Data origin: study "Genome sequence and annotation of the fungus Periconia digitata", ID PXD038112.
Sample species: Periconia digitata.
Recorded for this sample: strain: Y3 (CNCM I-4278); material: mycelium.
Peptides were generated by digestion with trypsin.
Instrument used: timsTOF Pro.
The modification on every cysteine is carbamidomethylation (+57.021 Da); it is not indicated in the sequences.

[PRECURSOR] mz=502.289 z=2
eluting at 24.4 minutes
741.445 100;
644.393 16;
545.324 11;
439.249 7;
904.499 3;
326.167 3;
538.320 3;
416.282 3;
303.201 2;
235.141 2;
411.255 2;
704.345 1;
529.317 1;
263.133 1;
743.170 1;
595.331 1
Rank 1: VYPVEIVGK [0.99]
PTMs: none; Molecular formula: C48H78N10O13; Calculated mass: 1002.5750 Da; Source protein: 40S ribosomal protein S7 (PDIGIT_LOCUS3945, A0A9W4U8S5); Position in protein: 180-188; Protein's organism: Periconia digitata
Peak assignments: 303.20 y3, 416.28 y4, 545.32 y5, 644.39 y6, 741.45 y7, 904.50 y8, 263.13 b2, 235.14 a2, 326.17 int. PVE, 439.25 int. PVEI, 538.32 int. PVEIV